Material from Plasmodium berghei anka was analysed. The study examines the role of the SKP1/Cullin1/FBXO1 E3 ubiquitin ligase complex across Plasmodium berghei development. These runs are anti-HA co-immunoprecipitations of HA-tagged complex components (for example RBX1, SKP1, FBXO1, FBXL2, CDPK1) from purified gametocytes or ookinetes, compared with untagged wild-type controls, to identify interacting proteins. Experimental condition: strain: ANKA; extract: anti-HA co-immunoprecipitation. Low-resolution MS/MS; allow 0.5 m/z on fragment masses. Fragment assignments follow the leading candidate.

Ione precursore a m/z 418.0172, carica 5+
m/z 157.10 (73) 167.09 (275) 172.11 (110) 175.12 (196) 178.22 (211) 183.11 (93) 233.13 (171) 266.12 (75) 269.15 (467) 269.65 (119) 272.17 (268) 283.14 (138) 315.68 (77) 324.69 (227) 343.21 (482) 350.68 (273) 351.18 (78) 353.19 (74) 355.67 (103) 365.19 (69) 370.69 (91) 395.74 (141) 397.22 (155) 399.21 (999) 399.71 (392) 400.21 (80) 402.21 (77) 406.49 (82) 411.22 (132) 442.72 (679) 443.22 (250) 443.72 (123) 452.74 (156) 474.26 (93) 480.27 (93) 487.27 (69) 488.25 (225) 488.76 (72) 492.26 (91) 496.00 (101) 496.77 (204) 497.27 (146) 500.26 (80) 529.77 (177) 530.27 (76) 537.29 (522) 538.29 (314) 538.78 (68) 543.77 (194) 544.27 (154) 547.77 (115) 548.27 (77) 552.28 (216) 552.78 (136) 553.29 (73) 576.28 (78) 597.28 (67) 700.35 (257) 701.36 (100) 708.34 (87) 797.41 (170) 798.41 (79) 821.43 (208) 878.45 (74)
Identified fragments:
  500.26 y9++
  543.77 y10++
  411.22 b2+
  351.18 b5-H3PO4++
  708.34 b12-H3PO4++
  821.43 b14-H3PO4++
Best hit: S(+79.97)Y(+79.97)KLFNSSISILILSLK (prob. 40%); S(+79.97)YKLFNS(+79.97)SISILILSLK (prob. 25%); SYKLFNS(+79.97)S(+79.97)ISILILSLK (prob. 10%); S(+79.97)YKLFNSS(+79.97)ISILILSLK (prob. 10%)